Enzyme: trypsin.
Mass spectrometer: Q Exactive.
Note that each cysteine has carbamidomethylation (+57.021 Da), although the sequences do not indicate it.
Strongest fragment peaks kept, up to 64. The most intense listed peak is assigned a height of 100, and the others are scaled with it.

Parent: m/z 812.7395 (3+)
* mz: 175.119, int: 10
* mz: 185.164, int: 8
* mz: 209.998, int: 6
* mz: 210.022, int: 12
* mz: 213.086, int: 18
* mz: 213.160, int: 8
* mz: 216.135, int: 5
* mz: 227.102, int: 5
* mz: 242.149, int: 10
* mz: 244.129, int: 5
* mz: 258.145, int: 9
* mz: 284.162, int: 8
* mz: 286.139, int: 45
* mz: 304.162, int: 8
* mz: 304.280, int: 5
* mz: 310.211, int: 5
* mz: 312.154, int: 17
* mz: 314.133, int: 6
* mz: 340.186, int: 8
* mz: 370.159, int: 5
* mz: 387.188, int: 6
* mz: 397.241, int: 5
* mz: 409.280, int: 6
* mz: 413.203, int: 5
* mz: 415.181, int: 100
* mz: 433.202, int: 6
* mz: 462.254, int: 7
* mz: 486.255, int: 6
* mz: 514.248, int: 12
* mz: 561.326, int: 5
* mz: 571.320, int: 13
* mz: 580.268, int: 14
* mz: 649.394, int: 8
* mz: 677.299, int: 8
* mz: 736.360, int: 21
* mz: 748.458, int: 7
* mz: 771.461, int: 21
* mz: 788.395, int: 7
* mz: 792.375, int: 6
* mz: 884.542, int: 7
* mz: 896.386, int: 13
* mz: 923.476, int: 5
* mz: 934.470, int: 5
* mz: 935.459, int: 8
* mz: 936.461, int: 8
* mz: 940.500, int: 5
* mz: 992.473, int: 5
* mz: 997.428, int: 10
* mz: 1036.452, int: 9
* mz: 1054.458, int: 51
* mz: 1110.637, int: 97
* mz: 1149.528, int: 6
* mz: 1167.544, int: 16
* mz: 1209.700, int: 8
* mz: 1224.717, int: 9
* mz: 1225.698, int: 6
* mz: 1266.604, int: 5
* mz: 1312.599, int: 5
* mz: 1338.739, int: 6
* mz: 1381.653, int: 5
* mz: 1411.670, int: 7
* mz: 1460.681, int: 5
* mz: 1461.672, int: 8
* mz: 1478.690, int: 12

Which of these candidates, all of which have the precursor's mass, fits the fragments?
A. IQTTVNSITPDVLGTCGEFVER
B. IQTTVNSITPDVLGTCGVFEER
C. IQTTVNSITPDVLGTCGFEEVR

B, peptide IQTTVNSITPDVLGTCGVFEER.

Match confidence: 99%
Annotation: 175.12 y1 +R | 304.16 y2 +E | 433.20 y3 +E | 580.27 y4 +F | 736.36 y6 +GV | 896.39 y7 +C | 997.43 y8 +T | 1054.46 y9 +G | 1167.54 y10 +L | 1266.60 y11 +V | 1381.65 y12 +D | 1478.69 y13 +P | 242.15 b2 +IQ | 1036.45 y9-H2O | 1149.53 y10-H2O | 1460.68 y13-H2O | 1461.67 y13-NH3 | 940.50 b9-H2O | 312.15 internal-PDV | 314.13 internal-TPD | 413.20 internal-TPDV